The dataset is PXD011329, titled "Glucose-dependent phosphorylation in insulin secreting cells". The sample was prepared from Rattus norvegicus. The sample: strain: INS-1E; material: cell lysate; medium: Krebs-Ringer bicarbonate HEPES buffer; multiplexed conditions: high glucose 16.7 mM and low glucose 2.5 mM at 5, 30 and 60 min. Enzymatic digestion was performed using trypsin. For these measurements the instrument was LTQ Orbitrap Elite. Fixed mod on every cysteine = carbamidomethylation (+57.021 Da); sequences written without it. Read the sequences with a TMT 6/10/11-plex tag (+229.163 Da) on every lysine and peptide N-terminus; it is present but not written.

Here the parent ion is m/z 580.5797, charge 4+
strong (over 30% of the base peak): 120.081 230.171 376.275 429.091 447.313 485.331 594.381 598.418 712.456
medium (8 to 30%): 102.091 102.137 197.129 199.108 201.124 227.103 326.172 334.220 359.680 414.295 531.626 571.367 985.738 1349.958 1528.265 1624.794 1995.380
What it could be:
#1 LAALNPESNTSGLDIFAK: 90%
Modified residues: only the fixed ones; Formula: C98[13C]8H173N23[15N]2O32; Theoretical neutral mass: 2318.2888 Da; Precursor error: +0.4 ppm; Share of listed intensity explained: 65%; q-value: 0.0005; Observed mass: 2318.290 Da
Peak identities:
- y1, 376.275
- y2, 447.313
- y3, 594.381
- b2, 414.295
- b3, 485.331
- b4, 598.418
- b5, 712.456
- internal PE-CO, 199.108
- internal PE, 227.103
- immonium F, 120.081
- cleaved tag, 230.171